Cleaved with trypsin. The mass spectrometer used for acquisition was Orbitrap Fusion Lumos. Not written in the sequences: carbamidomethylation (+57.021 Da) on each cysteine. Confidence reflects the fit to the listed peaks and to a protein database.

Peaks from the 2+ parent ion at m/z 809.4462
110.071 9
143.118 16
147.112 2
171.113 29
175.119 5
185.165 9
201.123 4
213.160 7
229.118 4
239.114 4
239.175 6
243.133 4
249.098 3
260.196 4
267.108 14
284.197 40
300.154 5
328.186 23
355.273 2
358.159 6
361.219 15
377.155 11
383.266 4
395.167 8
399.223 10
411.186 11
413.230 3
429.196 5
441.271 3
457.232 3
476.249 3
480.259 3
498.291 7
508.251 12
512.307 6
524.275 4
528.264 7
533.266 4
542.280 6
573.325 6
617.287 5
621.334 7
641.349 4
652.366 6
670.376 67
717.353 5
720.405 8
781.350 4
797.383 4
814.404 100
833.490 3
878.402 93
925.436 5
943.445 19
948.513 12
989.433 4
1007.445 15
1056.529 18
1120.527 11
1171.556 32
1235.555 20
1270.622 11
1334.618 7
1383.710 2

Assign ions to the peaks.
147.112 = y1; 260.196 = y2; 573.325 = y5; 670.376 = y6; 267.108 = b2; 395.167 = b3; 508.251 = b4; 621.334 = b5; 720.405 = b6; 833.490 = b7; 948.513 = b8; 652.366 = y6-H2O; 249.098 = b2-H2O; 377.155 = b3-H2O; 239.114 = a2; 480.259 = a4; 328.186 = VLD internal; 411.186 = DPPT internal; 441.271 = LVLD internal; 524.275 = PPTDL internal; 110.071 = immonium H

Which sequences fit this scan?
1. HEQILVLDPPTDLK (prob. 0.99)

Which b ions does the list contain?
b2, b3, b4, b5, b6, b7 and b8.

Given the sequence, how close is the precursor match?
The calculated value is m/z 809.4460, and the resulting error is +0.3 ppm.